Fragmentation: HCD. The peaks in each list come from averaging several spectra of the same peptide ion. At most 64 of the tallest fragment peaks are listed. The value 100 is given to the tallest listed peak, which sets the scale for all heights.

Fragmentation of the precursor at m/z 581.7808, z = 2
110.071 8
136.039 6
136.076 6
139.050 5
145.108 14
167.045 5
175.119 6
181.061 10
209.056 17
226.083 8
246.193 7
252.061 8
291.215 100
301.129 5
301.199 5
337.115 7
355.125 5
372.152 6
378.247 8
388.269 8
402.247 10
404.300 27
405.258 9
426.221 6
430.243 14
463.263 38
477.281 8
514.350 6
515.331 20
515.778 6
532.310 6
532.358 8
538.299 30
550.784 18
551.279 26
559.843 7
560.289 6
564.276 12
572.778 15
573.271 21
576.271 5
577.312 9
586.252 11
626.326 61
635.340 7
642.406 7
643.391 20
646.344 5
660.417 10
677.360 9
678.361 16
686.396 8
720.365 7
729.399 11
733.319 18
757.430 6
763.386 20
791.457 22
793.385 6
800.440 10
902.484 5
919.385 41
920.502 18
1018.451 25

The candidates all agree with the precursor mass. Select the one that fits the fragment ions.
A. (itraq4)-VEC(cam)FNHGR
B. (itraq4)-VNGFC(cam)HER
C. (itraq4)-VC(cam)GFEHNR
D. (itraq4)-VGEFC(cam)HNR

Which one? D, (itraq4)-VGEFC(cam)HNR. b and y ions matched to peaks: 2 for A, 3 for B, 3 for C and 8 for D.

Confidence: secure, 99%
Peak assignments:
175.119 → y1
426.221 → y3
586.252 → y4
733.319 → y5
919.385 → y7
301.199 → b2
430.243 → b3
577.312 → b4
402.247 → a3
572.778 → prec-H2O++
573.271 → prec-NH3++
110.071 → imm. H
145.108 → cleaved tag